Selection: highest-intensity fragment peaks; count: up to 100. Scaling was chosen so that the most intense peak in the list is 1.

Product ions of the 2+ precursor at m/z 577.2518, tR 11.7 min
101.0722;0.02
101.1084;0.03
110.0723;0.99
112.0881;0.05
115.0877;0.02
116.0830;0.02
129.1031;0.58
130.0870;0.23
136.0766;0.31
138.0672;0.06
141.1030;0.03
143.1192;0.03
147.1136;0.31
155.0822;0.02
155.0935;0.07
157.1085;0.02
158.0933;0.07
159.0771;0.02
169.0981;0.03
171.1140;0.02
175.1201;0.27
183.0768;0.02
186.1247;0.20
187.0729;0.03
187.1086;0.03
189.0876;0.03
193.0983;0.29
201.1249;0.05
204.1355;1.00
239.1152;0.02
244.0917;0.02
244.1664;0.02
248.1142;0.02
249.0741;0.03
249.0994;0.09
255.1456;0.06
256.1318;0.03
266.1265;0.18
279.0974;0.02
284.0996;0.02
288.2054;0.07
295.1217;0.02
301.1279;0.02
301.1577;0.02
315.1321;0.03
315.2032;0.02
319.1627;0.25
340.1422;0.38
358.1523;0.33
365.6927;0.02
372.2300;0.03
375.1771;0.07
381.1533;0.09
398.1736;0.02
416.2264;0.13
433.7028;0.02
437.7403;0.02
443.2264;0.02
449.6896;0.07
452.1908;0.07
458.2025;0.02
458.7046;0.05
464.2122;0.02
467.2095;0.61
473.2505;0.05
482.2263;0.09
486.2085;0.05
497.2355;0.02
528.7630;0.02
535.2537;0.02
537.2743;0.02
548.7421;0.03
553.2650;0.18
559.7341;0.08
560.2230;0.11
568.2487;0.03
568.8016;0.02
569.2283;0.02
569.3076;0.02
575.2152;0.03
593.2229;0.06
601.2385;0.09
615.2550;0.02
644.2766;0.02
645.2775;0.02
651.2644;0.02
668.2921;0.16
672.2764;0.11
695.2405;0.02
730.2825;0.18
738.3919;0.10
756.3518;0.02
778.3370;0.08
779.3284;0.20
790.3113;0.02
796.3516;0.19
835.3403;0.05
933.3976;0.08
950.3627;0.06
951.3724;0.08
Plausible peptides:
1. GYHQDAYDGK - near certain
PTMs: none
Chemical formula: C50H68N14O18
Intensity explained: 73%
Bonds covered: 9 of 9
Measured neutral mass: 1152.489 Da
Peaks accounted for:
ion	m/z
Imm-Q	101.07
Imm-K	101.11
Imm-H	110.07
y1-H2O	129.10
y1-NH3	130.09
Imm-Y	136.08
y1	147.11
internal DA-CO	159.08
y2-H2O	186.12
internal DA	187.07
y2-NH3	187.11
a2	193.10
y2	204.14
internal QD	244.09
internal HQ	266.13
internal YD	279.10
internal QDA	315.13
y3	319.16
b3-H2O	340.14
b3	358.15
internal HQD	381.15
internal HQDA	452.19
y8-H2O^2	458.20
y4-H2O	464.21
y8^2	467.21
y4	482.23
b4	486.21
y5-H2O	535.25
y9^2	548.74
y5	553.27
prec-H2O^2	568.25
b5	601.24
y6-NH3	651.26
y6	668.29
b6	672.28
y7-H2O	778.34
y7-NH3	779.33
y7	796.35
b7	835.34
b8	950.36

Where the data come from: The analysed material came from Homo sapiens. Sample conditions: method: Q Exactive, LC-MS/MS. The technique used to fragment the peptides was HCD.